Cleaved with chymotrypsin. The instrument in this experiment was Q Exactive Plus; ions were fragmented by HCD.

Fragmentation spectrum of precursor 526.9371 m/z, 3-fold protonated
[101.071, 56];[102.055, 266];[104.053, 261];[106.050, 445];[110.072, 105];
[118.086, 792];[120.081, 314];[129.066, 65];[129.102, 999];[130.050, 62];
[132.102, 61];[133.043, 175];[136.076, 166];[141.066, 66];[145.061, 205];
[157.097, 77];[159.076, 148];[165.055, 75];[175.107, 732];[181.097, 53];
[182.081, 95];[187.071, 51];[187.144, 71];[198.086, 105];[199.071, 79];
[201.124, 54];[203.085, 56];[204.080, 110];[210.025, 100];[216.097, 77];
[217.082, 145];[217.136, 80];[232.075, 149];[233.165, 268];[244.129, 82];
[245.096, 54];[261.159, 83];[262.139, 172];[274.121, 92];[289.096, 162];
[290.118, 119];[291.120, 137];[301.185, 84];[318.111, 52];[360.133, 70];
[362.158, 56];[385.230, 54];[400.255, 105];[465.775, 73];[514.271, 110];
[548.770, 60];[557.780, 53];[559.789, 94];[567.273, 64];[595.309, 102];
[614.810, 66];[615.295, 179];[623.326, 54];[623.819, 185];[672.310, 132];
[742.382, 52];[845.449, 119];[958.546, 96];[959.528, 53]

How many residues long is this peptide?
Number of residues: 16.

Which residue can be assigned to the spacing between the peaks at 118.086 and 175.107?
Difference 57.021, in line with glycine (G) (residue mass 57.021).

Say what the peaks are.
118.09,y1
175.11,y2
104.05,immonium M
623.82,b12²⁺
133.04,immonium C(cam)
262.14,y3
289.10,int(C(+57.02)AG)
159.08,b2
845.45,b8
400.26,b4
198.09,int(GAS-H2O)
595.31,b11²⁺
958.55,b9
559.79,b10²⁺
244.13,y3-H2O
157.10,y2-H2O
216.10,int(GAS)
360.13,int(C(+57.02)AGA)
141.07,b2-H2O
614.81,b12-H2O²⁺
318.11,int(DAM)

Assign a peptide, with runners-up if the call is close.
GTKIKDAMIC(+57.02)AGASGV
Estimated confidence: confident

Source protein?
Chymotrypsinogen A (P00766, Bos taurus), residues 173 to 188.

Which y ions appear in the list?
y1, y2 and y3.

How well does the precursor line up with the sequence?
We calculate m/z 526.9375, so the error is -0.7 ppm.